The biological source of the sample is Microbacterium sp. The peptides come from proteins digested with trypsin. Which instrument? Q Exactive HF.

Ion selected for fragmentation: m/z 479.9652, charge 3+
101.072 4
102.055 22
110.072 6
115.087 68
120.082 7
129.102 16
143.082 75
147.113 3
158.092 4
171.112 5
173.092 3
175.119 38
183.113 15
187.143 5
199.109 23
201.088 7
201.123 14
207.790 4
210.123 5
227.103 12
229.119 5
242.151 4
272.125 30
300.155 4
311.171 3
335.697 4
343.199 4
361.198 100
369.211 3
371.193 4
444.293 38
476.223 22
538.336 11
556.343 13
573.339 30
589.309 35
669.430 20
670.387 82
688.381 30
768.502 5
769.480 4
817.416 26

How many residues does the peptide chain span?
13 residues long.

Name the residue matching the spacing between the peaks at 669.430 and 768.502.
With a residue mass of 99.068, valine (V) matches the gap of 99.072.

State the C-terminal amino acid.
R = arginine.

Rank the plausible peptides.
KVIQSLVPEGIVR (high, 99%)

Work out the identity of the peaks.
101.072 (Imm-Q), 102.055 (Imm-E), 158.092 (y1-NH3), 175.119 (y1), 300.155 (int(EGI)), 335.697 (y6²⁺), 444.293 (y4), 538.336 (b5-H2O), 556.343 (b5), 573.339 (y5), 669.430 (b6), 670.387 (y6), 768.502 (b7)
Probable second peptide in the scan: AAEVLDWR, charge 2, m/z 480.25; its peaks: 143.082 (b2), 272.125 (b3), 361.198 (y2), 371.193 (b4), 476.223 (y3), 589.309 (y4), 688.381 (y5), 817.416 (y6)